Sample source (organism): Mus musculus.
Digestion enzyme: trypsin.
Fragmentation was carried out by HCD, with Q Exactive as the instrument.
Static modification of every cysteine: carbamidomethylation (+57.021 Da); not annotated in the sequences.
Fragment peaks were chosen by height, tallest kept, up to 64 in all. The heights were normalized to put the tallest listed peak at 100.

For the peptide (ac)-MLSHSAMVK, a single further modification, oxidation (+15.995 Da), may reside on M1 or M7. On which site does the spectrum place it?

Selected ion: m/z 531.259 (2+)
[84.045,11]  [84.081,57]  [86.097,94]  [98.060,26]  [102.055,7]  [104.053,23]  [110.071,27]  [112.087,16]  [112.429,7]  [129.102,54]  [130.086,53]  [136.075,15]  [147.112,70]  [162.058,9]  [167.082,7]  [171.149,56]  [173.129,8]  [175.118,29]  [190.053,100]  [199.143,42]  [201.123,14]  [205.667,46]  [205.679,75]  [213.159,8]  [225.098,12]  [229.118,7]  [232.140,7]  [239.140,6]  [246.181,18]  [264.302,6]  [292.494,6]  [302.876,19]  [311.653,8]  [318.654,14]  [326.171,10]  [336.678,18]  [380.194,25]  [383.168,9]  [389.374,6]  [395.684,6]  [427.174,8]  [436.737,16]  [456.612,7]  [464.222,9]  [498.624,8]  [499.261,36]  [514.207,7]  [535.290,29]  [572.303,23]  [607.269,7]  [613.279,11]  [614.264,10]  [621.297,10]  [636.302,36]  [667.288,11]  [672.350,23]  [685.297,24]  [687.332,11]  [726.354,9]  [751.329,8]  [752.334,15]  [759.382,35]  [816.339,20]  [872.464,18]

It is on M1, making the peptide (ac)-M(ox)LSHSAMVK. Putting the modification on M1 matches b1 at 190.053, y5 at 535.290 and y7 at 759.382; putting it on M7 does not.

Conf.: secure, 99%
Fragment ions: 84.08 [Imm-K-NH3] | 86.10 [Imm-L/I] | 104.05 [Imm-M] | 110.07 [Imm-H] | 129.10 [y1-H2O] | 130.09 [y1-NH3] | 147.11 [y1] | 162.06 [a1] | 173.13 [int(LS-CO)] | 190.05 [b1] | 201.12 [int(LS)] | 225.10 [int(SH)] | 239.14 [b2-CH4SO] | 246.18 [y2] | 326.17 [b3-CH4SO] | 336.68 [y6 2+] | 380.19 [y7 2+] | 383.17 [int(SHSA)] | 427.17 [int(HSAM)] | 436.74 [y8 2+] | 499.26 [parent-CH4SO 2+] | 535.29 [y5] | 614.26 [b5] | 621.30 [b6-CH4SO] | 667.29 [b6-H2O] | 672.35 [y6] | 685.30 [b6] | 759.38 [y7] | 816.34 [b7] | 872.46 [y8]